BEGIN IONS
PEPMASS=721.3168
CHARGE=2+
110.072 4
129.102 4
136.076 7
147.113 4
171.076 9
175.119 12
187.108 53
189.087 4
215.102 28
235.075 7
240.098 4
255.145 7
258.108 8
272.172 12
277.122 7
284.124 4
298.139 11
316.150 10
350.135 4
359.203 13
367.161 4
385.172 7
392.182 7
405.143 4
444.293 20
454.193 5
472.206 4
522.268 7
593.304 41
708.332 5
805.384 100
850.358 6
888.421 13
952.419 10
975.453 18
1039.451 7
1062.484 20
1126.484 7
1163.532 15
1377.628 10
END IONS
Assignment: DVTSSM[Oxidation]PDAYSPR, 0.99
Modified residues: oxidation on M6 | Calculated monoisotopic mass: 1440.6191 Da | Precursor mass error: -0.0 ppm | Intensity explained: 83% | Bond coverage: 11 of 12 | Source protein: Valine--tRNA ligase (LOC118269317, A0A9R0DXX1) | Protein positions: 103-115 | Species: Spodoptera frugiperda | Observed mass: 1440.619 Da | Order taken from the database: D1-V2
Peak assignments: Imm-Y (136.076); internal TS-H2O (171.076); y(1) (175.119); a(2) (187.108); internal TS (189.087); b(2) (215.102); internal SM[Oxidation] (235.075); y(2)-NH3 (255.145); y(2) (272.172); internal PDA (284.124); b(3)-H2O (298.139); b(3) (316.150); internal DAY (350.135); y(3) (359.203); b(4)-H2O (385.172); b(5)-H2O (472.206); y(4) (522.268); y(5) (593.304); y(6) (708.332); y(7) (805.384); y(8)-CH4SO (888.421); y(8) (952.419); y(9)-CH4SO (975.453); y(9) (1039.451); y(10)-CH4SO (1062.484); y(10) (1126.484); y(11)-CH4SO (1163.532)

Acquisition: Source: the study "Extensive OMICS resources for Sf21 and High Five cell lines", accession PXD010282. Organisms in this study: Spodoptera frugiperda and Trichoplusia ni. Experimental condition: strain: Sf21; material: cells; extract: tryptic peptides, high pH reversed-phase prefractionated; method: MaxQuant Andromeda peak list, HCD FTMS. Digested with trypsin. Processing: isotope clusters collapsed and converted to charge 1; other peaks left as measured.